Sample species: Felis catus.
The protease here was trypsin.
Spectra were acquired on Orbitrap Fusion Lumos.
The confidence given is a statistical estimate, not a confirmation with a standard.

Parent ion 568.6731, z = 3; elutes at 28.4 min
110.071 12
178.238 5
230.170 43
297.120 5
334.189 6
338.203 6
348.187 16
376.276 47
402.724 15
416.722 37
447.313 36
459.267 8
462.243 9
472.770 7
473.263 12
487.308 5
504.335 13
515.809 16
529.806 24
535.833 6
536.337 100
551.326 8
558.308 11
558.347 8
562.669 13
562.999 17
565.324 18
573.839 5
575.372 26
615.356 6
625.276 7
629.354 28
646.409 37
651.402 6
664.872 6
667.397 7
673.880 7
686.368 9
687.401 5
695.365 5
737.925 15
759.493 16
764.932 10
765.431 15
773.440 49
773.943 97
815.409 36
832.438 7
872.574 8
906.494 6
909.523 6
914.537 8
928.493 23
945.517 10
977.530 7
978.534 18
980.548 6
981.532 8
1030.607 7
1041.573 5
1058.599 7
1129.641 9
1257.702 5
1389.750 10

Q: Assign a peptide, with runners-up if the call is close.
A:
  (tmt)-TSREEILAQAK(tmt), high

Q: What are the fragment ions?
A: 376.276 -> y(1) | 447.313 -> y(2) | 575.372 -> y(3) | 646.409 -> y(4) | 759.493 -> y(5) | 872.574 -> y(6) | 687.401 -> y(10)++ | 832.438 -> b(5) | 416.722 -> b(5)++ | 945.517 -> b(6) | 473.263 -> b(6)++ | 1058.599 -> b(7) | 529.806 -> b(7)++ | 1129.641 -> b(8) | 565.324 -> b(8)++ | 1257.702 -> b(9) | 629.354 -> b(9)++ | 664.872 -> b(10)++ | 558.347 -> y(3)-NH3 | 686.368 -> b(4)-NH3 | 815.409 -> b(5)-NH3 | 928.493 -> b(6)-NH3 | 1041.573 -> b(7)-NH3 | 1030.607 -> a(7) | 562.669 -> precursor-H2O+++ | 562.999 -> precursor-NH3+++ | 230.170 -> whole tag

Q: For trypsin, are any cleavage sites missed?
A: 1, located after R3.

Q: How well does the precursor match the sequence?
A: The theoretical value, m/z 568.6734, yields a relative error of -0.5 ppm.